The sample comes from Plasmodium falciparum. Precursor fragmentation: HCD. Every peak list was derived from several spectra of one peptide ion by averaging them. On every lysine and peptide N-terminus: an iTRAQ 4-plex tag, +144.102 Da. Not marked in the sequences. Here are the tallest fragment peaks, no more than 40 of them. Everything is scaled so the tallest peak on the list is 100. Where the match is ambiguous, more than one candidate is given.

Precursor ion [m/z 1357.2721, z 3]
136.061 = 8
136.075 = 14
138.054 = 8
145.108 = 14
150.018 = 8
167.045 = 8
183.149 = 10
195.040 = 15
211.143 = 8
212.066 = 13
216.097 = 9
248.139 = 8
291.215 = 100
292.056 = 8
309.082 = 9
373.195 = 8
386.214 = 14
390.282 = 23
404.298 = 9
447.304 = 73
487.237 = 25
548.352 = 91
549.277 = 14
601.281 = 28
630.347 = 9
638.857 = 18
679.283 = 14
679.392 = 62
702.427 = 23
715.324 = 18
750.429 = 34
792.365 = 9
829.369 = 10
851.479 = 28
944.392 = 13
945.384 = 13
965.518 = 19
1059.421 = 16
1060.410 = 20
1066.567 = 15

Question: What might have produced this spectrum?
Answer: {"NNNNNNDDPDNNNNNNSNYNTGTTPLTNTAMTGVK": 0.99}

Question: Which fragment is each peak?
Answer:
136.075 Y immonium
145.108 tag ion
183.149 int(PL-28)
211.143 int(PL)
216.097 int(NT)
291.215 y1
373.195 b2
390.282 y2
447.304 y3
487.237 b3
548.352 y4
601.281 b4
630.347 y11-17^2
638.857 y11^2
679.392 y5
715.324 b5
750.429 y6
829.369 b6
851.479 y7
944.392 b7
945.384 b7 M+1
965.518 y8
1059.421 b8
1060.410 b8 M+1
1066.567 y9

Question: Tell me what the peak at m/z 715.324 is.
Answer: The ion b5 accounts for m/z 715.324: the first 5 residues (NNNNN), charge 1+.